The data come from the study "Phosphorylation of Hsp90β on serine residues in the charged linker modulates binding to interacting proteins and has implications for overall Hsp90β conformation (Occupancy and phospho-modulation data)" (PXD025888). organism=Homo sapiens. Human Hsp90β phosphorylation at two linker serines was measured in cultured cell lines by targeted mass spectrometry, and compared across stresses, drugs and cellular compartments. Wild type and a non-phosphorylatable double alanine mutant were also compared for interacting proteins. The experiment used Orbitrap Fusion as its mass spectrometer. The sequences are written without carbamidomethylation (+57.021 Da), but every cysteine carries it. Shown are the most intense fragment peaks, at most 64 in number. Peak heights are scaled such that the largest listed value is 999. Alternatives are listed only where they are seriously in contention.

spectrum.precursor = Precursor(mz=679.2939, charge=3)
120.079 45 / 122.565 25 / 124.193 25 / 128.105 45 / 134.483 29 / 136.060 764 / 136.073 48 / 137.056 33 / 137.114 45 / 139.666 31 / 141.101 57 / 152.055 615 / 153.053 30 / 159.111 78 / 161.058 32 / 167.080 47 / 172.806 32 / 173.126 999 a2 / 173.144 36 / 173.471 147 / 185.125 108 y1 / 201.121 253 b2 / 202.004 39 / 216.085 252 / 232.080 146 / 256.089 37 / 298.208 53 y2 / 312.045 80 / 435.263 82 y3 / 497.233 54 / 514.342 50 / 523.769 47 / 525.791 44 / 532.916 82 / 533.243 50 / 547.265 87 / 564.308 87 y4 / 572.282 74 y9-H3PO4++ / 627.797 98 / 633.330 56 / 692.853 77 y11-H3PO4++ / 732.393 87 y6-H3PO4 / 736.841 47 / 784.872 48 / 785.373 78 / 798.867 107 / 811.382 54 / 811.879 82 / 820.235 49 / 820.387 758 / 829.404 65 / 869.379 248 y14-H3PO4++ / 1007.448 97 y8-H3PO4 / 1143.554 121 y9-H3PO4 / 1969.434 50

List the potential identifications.
* TVAS(ph)DLQK(+8)CDS(ph)VEHLR(+10) | high, 99%

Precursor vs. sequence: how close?
The m/z calculates to 679.2940, so the error is -0.2 ppm.

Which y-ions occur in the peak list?
y1, y2, y3 and y4.

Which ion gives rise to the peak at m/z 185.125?
m/z 185.125 is identified as y1, representing the last residue (R), charge 1+.